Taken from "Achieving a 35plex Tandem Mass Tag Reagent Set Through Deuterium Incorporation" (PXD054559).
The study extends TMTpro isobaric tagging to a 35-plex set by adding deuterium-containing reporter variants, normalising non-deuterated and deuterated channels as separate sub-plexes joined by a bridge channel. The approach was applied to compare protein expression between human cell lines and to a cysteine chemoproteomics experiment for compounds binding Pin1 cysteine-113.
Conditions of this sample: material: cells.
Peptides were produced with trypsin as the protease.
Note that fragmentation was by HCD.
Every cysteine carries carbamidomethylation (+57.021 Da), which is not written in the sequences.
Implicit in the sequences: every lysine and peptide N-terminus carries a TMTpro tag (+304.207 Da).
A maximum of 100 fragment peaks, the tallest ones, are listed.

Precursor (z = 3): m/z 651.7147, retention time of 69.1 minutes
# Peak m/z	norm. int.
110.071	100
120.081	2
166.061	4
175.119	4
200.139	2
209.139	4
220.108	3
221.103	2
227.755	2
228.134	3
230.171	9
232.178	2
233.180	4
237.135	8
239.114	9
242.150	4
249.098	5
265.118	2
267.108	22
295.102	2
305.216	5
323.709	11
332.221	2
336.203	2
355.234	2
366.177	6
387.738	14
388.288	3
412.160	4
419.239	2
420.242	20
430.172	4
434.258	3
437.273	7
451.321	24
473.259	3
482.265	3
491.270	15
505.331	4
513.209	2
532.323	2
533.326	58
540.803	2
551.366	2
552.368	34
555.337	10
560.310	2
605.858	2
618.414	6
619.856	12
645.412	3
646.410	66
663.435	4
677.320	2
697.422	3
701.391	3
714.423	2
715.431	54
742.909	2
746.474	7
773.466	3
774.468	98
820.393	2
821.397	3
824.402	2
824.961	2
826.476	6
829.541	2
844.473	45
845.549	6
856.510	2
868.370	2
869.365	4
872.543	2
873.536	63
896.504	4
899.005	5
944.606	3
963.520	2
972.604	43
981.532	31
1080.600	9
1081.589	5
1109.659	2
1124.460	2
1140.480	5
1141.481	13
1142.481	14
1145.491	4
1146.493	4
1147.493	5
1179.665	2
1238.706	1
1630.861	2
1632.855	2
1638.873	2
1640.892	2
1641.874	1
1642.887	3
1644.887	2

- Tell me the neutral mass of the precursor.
  The value is 1952.122 Da, the product of (m/z − 1.00728) and 3.

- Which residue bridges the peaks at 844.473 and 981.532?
  gap=137.059; residue=histidine (H); residue mass=137.059

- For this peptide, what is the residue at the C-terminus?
  That is lysine (K).

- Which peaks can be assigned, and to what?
  110.071 immonium H, 774.468 b4+, 646.410 b3+, 873.536 b5+, 533.326 b2+, 715.431 y3+, 844.473 y4+, 972.604 b6+, 552.368 y2+, 981.532 y5+, 451.321 y1+, 267.108 HE internal, 420.242 b1+, 491.270 y5++, 619.856 b8++, 555.337 b7++, 1080.600 y6+, 239.114 HE-CO internal, 237.135 VH internal, 746.474 a4+, 618.414 a3+, 366.177 VHE internal, 249.098 HE-H2O internal, 305.216 tag ion, 412.160 HEY-H2O internal, 209.139 VH-CO internal, 430.172 HEY internal, 242.150 IQ internal, 505.331 a2+, 701.391 b9++, 228.134 QV internal, 482.265 y5-H2O++, 944.606 a6+, 697.422 y3-H2O+, 1179.665 y7+, 200.139 QV-CO internal, 336.203 VVH internal, 355.234 LIQ internal, 1109.659 b7+, 265.118 YT internal, 540.803 y6++, 742.909 b10-H2O++, 963.520 y5-H2O+, 856.510 b5-NH3+, 1238.706 b8+

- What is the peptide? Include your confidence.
  1. DLIQVVHEYTK (secure, 99%)

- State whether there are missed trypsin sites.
  Zero.

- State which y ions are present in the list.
  y1, y2, y3, y4, y5, y6 and y7.